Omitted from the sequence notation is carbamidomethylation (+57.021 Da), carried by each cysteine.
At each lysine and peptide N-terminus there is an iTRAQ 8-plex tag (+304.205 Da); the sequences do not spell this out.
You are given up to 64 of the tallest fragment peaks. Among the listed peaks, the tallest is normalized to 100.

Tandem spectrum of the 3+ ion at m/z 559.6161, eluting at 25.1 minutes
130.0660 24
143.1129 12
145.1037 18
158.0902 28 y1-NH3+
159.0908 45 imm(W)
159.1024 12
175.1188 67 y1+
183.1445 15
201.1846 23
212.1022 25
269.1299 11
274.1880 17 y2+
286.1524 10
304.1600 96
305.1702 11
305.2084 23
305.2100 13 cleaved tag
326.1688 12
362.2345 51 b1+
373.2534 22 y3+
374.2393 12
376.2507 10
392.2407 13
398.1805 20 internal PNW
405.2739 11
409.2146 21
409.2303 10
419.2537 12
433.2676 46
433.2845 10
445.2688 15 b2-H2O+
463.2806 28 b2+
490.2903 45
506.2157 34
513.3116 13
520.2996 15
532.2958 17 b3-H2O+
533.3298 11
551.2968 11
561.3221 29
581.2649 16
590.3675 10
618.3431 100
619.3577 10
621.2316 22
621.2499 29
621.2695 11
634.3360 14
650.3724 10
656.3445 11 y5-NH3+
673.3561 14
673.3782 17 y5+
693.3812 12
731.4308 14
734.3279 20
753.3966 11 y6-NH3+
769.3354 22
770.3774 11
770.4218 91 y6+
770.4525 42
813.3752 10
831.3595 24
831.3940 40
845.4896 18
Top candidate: GTSQNDPNWVVR (confidence 0.95); else QGAGLNPLDSDER with an M+1 precursor (confidence 0.05)
Different peptides fit this precursor.
Modifications: only the fixed ones
Theoretical neutral mass: 1675.8585 Da
Precursor error: -19.1 ppm
Bond coverage: 7 of 11
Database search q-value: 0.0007
Source protein: Thrombospondin 1 (THBS1, A0ABI7YQD1)
Organism: Felis catus
Precursor neutral mass: 1675.826 Da

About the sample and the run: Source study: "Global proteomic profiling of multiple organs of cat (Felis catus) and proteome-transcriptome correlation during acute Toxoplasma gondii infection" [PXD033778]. organism=Felis catus. Experimental condition: time: 7 days post-infection. Proteins were cut into peptides with trypsin. Data were collected on TripleTOF 5600.